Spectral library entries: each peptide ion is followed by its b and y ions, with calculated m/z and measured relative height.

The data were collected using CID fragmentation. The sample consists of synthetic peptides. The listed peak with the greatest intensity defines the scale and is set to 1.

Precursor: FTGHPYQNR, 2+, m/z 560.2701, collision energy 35
[
- [175.12, 0.008] = y1
- [289.16, 0.009] = y2
- [290.65, 0.008] = y4^2
- [306.14, 0.009] = b3
- [339.17, 0.009] = y5^2
- [407.70, 0.116] = y6^2
- [416.19, 0.064] = b7^2
- [417.22, 0.030] = y3
- [436.21, 0.149] = y7^2
- [443.20, 0.268] = b4
- [473.21, 0.024] = b8^2
- [486.74, 0.033] = y8^2
- [540.26, 0.069] = b5
- [580.28, 0.034] = y4
- [677.34, 1.000] = y5
- [703.32, 0.014] = b6
- [831.38, 0.021] = b7
- [871.42, 0.064] = y7
- [945.42, 0.026] = b8
- [972.46, 0.018] = y8
]

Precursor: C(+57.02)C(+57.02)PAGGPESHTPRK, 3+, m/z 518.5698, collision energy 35
[
- [303.21, 0.007] = y2
- [319.69, 0.002] = y5^2
- [321.07, 0.162] = b2
- [363.21, 0.018] = y6^2
- [400.27, 0.013] = y3
- [418.12, 0.005] = b3
- [476.25, 0.030] = y8^2
- [489.16, 0.011] = b4
- [501.31, 0.022] = y4
- [504.76, 0.014] = y9^2
- [527.20, 0.001] = b10^2
- [533.28, 0.040] = y10^2
- [546.18, 0.002] = b5
- [568.79, 0.020] = y11^2
- [577.72, 0.004] = b11^2
- [603.20, 0.004] = b6
- [617.32, 1.000] = y12^2
- [638.37, 0.008] = y5
- [700.25, 0.001] = b7
- [704.30, 0.007] = b13^2
- [725.41, 0.009] = y6
- [829.30, 0.008] = b8
- [916.33, 0.001] = b9
- [951.50, 0.001] = y8
- [1008.52, 0.001] = y9
- [1065.54, 0.001] = y10
]

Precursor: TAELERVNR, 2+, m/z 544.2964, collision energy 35
[
- [173.09, 0.137] = b2
- [175.12, 0.165] = y1
- [272.67, 0.596] = y4^2
- [289.16, 0.115] = y2
- [302.13, 0.203] = b3
- [337.19, 0.024] = y5^2
- [388.23, 0.311] = y3
- [393.73, 1.000] = y6^2
- [400.22, 0.017] = b7^2
- [415.22, 0.063] = b4
- [457.24, 0.031] = b8^2
- [458.25, 0.212] = y7^2
- [493.77, 0.213] = y8^2
- [673.37, 0.060] = y5
- [700.36, 0.154] = b6
- [786.46, 0.059] = y6
- [799.43, 0.110] = b7
- [913.47, 0.495] = b8
- [915.50, 0.043] = y7
- [986.54, 0.004] = y8
]

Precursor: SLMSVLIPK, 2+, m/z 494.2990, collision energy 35
[
- [147.11, 0.011] = y1
- [201.12, 0.307] = b2
- [235.67, 0.001] = y4^2
- [244.17, 0.431] = y2
- [285.20, 0.001] = y5^2
- [328.72, 0.004] = y6^2
- [332.16, 0.092] = b3
- [357.25, 0.320] = y3
- [394.24, 0.197] = y7^2
- [419.20, 0.050] = b4
- [450.78, 0.020] = y8^2
- [470.33, 0.138] = y4
- [518.26, 0.044] = b5
- [569.40, 0.066] = y5
- [631.35, 0.226] = b6
- [656.43, 0.359] = y6
- [744.43, 0.327] = b7
- [787.47, 1.000] = y7
- [841.49, 0.010] = b8
]

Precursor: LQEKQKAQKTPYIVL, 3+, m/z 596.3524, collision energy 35
[
- [231.17, 0.058] = y2
- [242.15, 0.028] = b2
- [250.15, 0.001] = b4^2
- [314.18, 0.001] = b5^2
- [344.25, 0.002] = y3
- [371.19, 0.012] = b3
- [378.22, 0.007] = b6^2
- [413.74, 0.009] = b7^2
- [417.26, 0.001] = y7^2
- [477.77, 0.016] = b8^2
- [499.29, 0.010] = b4
- [507.32, 0.001] = y4
- [516.81, 0.008] = y9^2
- [604.37, 0.005] = y5
- [627.35, 0.008] = b5
- [640.87, 0.005] = b11^2
- [644.88, 0.004] = y11^2
- [705.42, 0.005] = y6
- [708.93, 0.033] = y12^2
- [722.40, 0.086] = b12^2
- [755.44, 0.020] = b6
- [773.45, 0.075] = y13^2
- [778.94, 1.000] = b13^2
- [826.48, 0.006] = b7
- [828.48, 0.420] = b14^2
- [833.51, 0.004] = y7
- [837.48, 0.019] = y14^2
- [954.54, 0.009] = b8
- [961.57, 0.003] = y8
- [1032.61, 0.004] = y9
- [1082.63, 0.001] = b9
- [1160.70, 0.001] = y10
- [1183.68, 0.002] = b10
- [1280.73, 0.001] = b11
]

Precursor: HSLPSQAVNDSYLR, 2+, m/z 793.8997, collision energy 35
[
- [225.10, 0.042] = b2
- [288.20, 0.007] = y2
- [338.18, 0.098] = b3
- [361.19, 0.005] = b7^2
- [410.72, 0.006] = b8^2
- [433.72, 0.012] = y7^2
- [435.24, 0.009] = b4
- [451.27, 0.016] = y3
- [469.24, 0.006] = y8^2
- [522.27, 0.014] = b5
- [525.25, 0.005] = b10^2
- [533.27, 0.015] = y9^2
- [538.30, 0.249] = y4
- [625.31, 0.188] = y11^2
- [650.30, 0.020] = b12^2
- [650.33, 0.020] = b6
- [653.33, 0.051] = y5
- [681.85, 0.328] = y12^2
- [721.36, 0.117] = b7
- [725.37, 0.026] = y13^2
- [767.37, 0.129] = y6
- [820.43, 0.036] = b8
- [866.44, 0.095] = y7
- [934.47, 0.025] = b9
- [937.47, 0.121] = y8
- [1049.50, 0.157] = b10
- [1065.53, 0.042] = y9
- [1136.53, 0.005] = b11
- [1152.56, 0.055] = y10
- [1249.62, 1.000] = y11
- [1299.60, 0.017] = b12
- [1362.70, 0.192] = y12
- [1412.68, 0.018] = b13
- [1449.73, 0.054] = y13
]

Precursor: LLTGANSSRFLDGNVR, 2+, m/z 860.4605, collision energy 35
[
- [274.19, 0.007] = y2
- [328.22, 0.003] = b3
- [385.24, 0.002] = b4
- [388.23, 0.003] = y3
- [445.25, 0.786] = y4
- [450.75, 0.002] = b9^2
- [456.28, 0.005] = b5
- [524.28, 0.002] = b10^2
- [532.29, 0.009] = y9^2
- [560.28, 0.035] = y5
- [570.32, 0.009] = b6
- [575.80, 0.012] = y10^2
- [580.82, 0.003] = b11^2
- [632.82, 0.004] = y11^2
- [638.34, 0.006] = b12^2
- [657.36, 0.009] = b7
- [666.85, 0.004] = b13^2
- [668.34, 0.011] = y12^2
- [673.36, 0.024] = y6
- [696.85, 0.012] = y13^2
- [723.87, 0.006] = b14^2
- [744.39, 0.006] = b8
- [747.38, 0.044] = y14^2
- [773.40, 0.011] = b15^2
- [820.43, 0.079] = y7
- [900.49, 0.024] = b9
- [976.53, 0.008] = y8
- [1047.56, 0.033] = b10
- [1063.56, 0.008] = y9
- [1150.60, 0.007] = y10
- [1160.64, 0.033] = b11
- [1264.64, 0.001] = y11
- [1275.67, 1.000] = b12
- [1332.69, 0.014] = b13
- [1335.68, 0.001] = y12
- [1392.70, 0.002] = y13
- [1446.73, 0.016] = b14
- [1493.75, 0.002] = y14
- [1545.80, 0.042] = b15
]

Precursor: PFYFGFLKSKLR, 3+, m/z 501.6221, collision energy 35
[
- [175.12, 0.021] = y1
- [245.13, 0.072] = b2
- [252.17, 0.007] = y4^2
- [288.20, 0.012] = y2
- [316.22, 0.014] = y5^2
- [372.76, 0.010] = y6^2
- [408.19, 0.024] = b3
- [416.30, 0.017] = y3
- [446.29, 0.011] = y7^2
- [474.80, 0.059] = y8^2
- [503.33, 0.001] = y4
- [544.28, 0.002] = b9^2
- [548.34, 0.178] = y9^2
- [555.26, 0.006] = b4
- [608.33, 0.004] = b10^2
- [612.28, 0.013] = b5
- [629.87, 1.000] = y10^2
- [631.42, 0.066] = y5
- [664.87, 0.008] = b11^2
- [703.40, 0.265] = y11^2
- [744.51, 0.015] = y6
- [759.35, 0.025] = b6
- [872.43, 0.011] = b7
- [891.58, 0.003] = y7
- [948.60, 0.013] = y8
- [1000.53, 0.002] = b8
- [1087.56, 0.001] = b9
- [1095.67, 0.002] = y9
- [1215.66, 0.001] = b10
- [1258.73, 0.001] = y10
]

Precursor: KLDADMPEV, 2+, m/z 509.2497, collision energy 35
[
- [242.19, 0.016] = b2
- [247.13, 0.034] = y2
- [272.14, 0.001] = b5^2
- [344.18, 0.788] = y3
- [357.21, 0.028] = b3
- [386.19, 0.128] = b7^2
- [428.25, 0.081] = b4
- [450.71, 0.409] = b8^2
- [475.22, 0.188] = y4
- [543.28, 0.154] = b5
- [590.25, 0.020] = y5
- [661.29, 0.024] = y6
- [674.32, 1.000] = b6
- [771.37, 0.084] = b7
- [776.31, 0.030] = y7
- [889.40, 0.003] = y8
- [900.41, 0.698] = b8
]

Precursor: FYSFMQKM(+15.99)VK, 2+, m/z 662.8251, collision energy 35
[
- [246.18, 0.073] = y2
- [311.14, 0.209] = b2
- [325.19, 0.037] = y5^2
- [390.71, 0.058] = y6^2
- [393.22, 0.203] = y3
- [398.17, 0.314] = b3
- [464.24, 0.151] = y7^2
- [507.76, 1.000] = y8^2
- [521.31, 0.273] = y4
- [540.24, 0.272] = b8^2
- [545.24, 0.194] = b4
- [589.29, 0.707] = y9^2
- [589.77, 0.707] = b9^2
- [649.37, 0.616] = y5
- [676.28, 0.088] = b5
- [780.41, 0.417] = y6
- [804.34, 0.077] = b6
- [927.48, 0.351] = y7
- [932.43, 0.103] = b7
- [1014.51, 0.623] = y8
- [1079.47, 0.131] = b8
- [1177.57, 0.123] = y9
- [1178.54, 0.274] = b9
]